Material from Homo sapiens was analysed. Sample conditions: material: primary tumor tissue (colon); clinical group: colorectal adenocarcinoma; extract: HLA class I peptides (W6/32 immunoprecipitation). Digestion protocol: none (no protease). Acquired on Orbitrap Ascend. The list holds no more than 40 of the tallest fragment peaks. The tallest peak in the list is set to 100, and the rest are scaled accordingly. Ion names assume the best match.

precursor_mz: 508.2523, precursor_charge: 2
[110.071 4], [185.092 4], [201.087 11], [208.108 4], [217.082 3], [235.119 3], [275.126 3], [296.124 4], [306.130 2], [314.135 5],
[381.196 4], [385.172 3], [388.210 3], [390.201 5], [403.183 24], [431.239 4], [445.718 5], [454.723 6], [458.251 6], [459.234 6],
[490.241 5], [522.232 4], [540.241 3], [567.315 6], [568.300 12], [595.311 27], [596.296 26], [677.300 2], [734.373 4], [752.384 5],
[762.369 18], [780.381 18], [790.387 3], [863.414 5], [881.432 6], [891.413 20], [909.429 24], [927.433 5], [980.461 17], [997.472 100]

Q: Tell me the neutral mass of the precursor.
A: It is 1014.490 Da, since (m/z − 1.00728) × 2 gives that value.

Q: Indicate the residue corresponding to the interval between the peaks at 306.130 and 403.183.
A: The distance between the peaks is 97.053, which fits the residue mass of proline (P), 97.053.

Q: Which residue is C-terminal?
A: Alanine (A).

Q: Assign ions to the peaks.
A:
y3 306.130
y4 403.183
y5 540.241
y6 677.300
y7 790.387
y2-H2O 201.087
y4-H2O 385.172
y5-H2O 522.232
b2-H2O 208.108
b4-H2O 458.251
b4-NH3 459.234
b5-H2O 595.311
b5-NH3 596.296
b7-NH3 780.381
b7-H2O 2+ 390.201
b8-NH3 909.429
b8-H2O 2+ 454.723
internal PS 185.092
internal SE 217.082
internal HP 235.119
internal HH 275.126
internal PSE-H2O 296.124
internal PSE 314.135
internal LHH 388.210
imm H 110.071

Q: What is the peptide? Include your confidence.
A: {"QPLHHPSEA": "99%"}

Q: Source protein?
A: Aryl hydrocarbon receptor (AHR, P35869), residues 828 to 836.